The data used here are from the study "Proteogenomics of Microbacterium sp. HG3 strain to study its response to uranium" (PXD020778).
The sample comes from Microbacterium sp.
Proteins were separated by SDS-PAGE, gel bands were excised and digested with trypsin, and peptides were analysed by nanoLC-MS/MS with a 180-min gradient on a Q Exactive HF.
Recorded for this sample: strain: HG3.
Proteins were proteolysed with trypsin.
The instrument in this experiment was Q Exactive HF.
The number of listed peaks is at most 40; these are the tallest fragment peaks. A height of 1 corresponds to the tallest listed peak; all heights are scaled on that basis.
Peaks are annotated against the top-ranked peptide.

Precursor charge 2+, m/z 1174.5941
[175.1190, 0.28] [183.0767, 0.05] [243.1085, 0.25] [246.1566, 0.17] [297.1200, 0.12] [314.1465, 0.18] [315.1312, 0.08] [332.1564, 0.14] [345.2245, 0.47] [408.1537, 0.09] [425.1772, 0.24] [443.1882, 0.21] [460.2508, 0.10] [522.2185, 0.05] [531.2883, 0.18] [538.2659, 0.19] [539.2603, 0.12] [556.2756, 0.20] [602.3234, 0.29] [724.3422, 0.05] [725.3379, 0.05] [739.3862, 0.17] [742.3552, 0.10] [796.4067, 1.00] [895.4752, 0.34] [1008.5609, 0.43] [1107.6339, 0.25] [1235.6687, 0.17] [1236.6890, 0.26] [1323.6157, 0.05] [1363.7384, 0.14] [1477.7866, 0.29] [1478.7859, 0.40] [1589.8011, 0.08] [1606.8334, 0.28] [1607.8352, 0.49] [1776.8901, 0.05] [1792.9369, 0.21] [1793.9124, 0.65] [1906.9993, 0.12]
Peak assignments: 175.1190 -> y1+ +R, 246.1566 -> y2+ +A, 345.2245 -> y3+ +V, 460.2508 -> y4+ +D, 531.2883 -> y5+ +A, 602.3234 -> y6+ +A, 739.3862 -> y7+ +H, 796.4067 -> y8+ +G, 895.4752 -> y9+ +V, 1008.5609 -> y10+ +L, 1107.6339 -> y11+ +V, 1363.7384 -> y13+ +QQ, 1477.7866 -> y14+ +N, 1606.8334 -> y15+ +E, 315.1312 -> b3+ +EAN, 443.1882 -> b4+ +Q, 556.2756 -> b5+ +L, 742.3552 -> b6+ +W, 1589.8011 -> y15-NH3+, 183.0767 -> b2-H2O+, 297.1200 -> b3-H2O+, 425.1772 -> b4-H2O+, 538.2659 -> b5-H2O+, 724.3422 -> b6-H2O+, 243.1085 -> NQ internal, 314.1465 -> ANQ internal, 1478.7859 -> y14+ isotope, 1607.8352 -> y15+ isotope
Leading candidate: EANQLWENQQVLVGHAADVAR
ID confidence: 99%
Chemical formula: C101H158N32O33
Theoretical neutral mass: 2347.1669 Da
Mass error: +2.9 ppm
Matched intensity: 78%
Backbone bonds with an ion: 17 of 20
Order not fixed by the main ion series: E1-N3